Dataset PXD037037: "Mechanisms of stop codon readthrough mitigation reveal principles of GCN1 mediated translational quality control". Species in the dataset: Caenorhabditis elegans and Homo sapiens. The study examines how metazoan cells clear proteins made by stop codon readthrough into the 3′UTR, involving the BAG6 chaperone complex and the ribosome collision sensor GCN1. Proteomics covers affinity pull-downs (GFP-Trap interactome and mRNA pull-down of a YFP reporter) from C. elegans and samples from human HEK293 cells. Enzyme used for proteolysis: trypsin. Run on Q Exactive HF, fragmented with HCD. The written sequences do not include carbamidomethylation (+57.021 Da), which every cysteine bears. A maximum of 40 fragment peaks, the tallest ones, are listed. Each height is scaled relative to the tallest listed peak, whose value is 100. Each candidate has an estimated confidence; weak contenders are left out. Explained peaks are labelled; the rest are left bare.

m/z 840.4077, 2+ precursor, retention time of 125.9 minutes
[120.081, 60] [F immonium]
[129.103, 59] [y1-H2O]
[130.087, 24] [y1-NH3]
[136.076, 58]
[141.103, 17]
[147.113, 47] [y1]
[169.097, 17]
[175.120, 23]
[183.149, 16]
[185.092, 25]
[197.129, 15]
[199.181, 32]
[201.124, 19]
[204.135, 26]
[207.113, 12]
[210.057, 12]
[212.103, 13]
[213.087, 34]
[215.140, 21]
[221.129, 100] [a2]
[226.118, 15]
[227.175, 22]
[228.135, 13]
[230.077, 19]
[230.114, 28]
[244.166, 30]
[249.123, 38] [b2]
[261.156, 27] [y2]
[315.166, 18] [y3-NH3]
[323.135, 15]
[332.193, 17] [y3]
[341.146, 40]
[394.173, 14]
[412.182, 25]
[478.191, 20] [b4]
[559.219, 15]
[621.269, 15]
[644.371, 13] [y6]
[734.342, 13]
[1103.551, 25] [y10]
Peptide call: TFNDVDACIAQLANK 99%
Theoretical neutral mass: 1678.7985 Da
Backbone bonds with an ion: 7 of 14
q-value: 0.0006
Species: Caenorhabditis elegans
Measured neutral mass: 1678.801 Da
Residues whose order the peaks leave open: T1-F2, N3-D4, D6-I9, A10-L12